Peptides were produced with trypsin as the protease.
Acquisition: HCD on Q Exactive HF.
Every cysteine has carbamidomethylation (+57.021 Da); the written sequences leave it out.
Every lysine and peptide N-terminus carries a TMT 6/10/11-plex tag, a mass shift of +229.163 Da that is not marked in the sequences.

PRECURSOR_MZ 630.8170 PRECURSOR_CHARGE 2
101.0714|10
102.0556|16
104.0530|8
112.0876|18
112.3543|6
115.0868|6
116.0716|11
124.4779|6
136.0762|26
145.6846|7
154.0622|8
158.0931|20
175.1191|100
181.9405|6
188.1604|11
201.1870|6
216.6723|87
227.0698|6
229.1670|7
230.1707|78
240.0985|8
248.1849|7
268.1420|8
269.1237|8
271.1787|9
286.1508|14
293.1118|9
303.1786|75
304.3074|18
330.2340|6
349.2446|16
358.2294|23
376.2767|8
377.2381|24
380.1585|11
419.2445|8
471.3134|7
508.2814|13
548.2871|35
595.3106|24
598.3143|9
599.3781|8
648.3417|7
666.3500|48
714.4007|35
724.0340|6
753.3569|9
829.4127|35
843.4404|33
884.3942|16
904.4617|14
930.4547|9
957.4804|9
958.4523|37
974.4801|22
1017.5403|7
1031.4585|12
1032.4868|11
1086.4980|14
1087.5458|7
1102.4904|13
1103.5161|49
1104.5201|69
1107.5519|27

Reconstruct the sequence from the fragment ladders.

The neutral mass calculated from the precursor m/z 630.8170 and charge 2+ is 1259.619 Da.

Start at 19.018 (water plus a proton) and follow the y series from the C-terminus:
y1 175.1191: +156.1013 = R
y2 303.1786: +128.0595 = Q
y 753.3569: +450.1783 = unidentified residues
y 884.3942: +131.0373 = M
Delta (MH+ - last y): 376.23 = F with the terminal +229.16

b ladder, read from the N-terminal end, beginning with a proton (1.007):
b1 377.2381: +376.2308 = F with the terminal +229.16
b2 508.2814: +131.0433 = M
b3 595.3106: +87.0292 = S
b4 666.3500: +71.0394 = A
b5 829.4127: +163.0627 = Y
b6 958.4523: +129.0396 = E
b7 1086.4980: +128.0457 = Q
From the end of the b ladder to the whole peptide (MH+, less water): 156.12 = R

Peptide: FMSAYEQR | calculated mass: 1259.617 Da.

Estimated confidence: 99%
Marked peaks: 101.0714 is immonium Q, 102.0556 is immonium E, 104.0530 is immonium M, 112.0876 is immonium R-NH3, 136.0762 is immonium Y, 158.0931 is y1-NH3, 175.1191 is y1, 230.1707 is intact tag, 286.1508 is y2-NH3, 303.1786 is y2, 349.2446 is a1, 377.2381 is b1, 508.2814 is b2, 595.3106 is b3, 648.3417 is b4-H2O, 666.3500 is b4, 753.3569 is y6, 829.4127 is b5, 884.3942 is y7, 930.4547 is a6, 958.4523 is b6, 1086.4980 is b7
Likely interfering peptide: QLQDEMLR (2+, m/z 631.34): 419.2445 is y3, 471.3134 is b2, 548.2871 is y4, 714.4007 is b4, 843.4404 is b5, 904.4617 is y7, 974.4801 is b6